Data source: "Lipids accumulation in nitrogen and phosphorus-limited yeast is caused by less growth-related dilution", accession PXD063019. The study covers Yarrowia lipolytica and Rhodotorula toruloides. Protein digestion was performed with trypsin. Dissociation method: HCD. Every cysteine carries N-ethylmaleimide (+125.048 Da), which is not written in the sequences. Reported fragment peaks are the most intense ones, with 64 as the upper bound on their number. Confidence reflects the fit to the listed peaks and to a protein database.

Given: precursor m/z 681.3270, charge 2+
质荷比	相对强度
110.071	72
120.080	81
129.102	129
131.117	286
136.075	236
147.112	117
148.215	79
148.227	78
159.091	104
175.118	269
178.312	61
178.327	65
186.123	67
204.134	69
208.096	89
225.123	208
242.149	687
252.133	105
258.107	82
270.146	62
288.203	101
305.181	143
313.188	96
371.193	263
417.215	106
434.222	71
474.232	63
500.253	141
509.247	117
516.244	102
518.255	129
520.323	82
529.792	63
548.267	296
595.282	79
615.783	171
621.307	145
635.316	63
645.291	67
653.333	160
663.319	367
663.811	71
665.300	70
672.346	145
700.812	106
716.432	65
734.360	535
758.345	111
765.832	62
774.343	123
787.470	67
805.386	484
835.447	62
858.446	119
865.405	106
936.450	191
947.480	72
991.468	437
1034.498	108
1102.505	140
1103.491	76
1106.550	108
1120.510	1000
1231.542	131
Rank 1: LQEWAWNETGK
Probability correct: 99%
Modified residues: none
Formula: C62H88N16O19
Precursor mass error: -1.3 ppm
Cleavages seen: 9 of 10
Precursor neutral mass: 1360.639 Da
Fragment annotation:
y_1-H2O 129.102
y_1 147.112
imm(W) 159.091
y_2-H2O 186.123
y_2 204.134
b_2-NH3 225.123
b_2 242.149
internal QE 258.107
y_3 305.181
b_3 371.193
y_4 434.222
y_5 548.267
y_10-H2O^2 615.783
y_6 734.360
y_7 805.386
y_8 991.468
y_9-H2O 1102.505
y_9-NH3 1103.491
y_9 1120.510
y_10-NH3 1231.542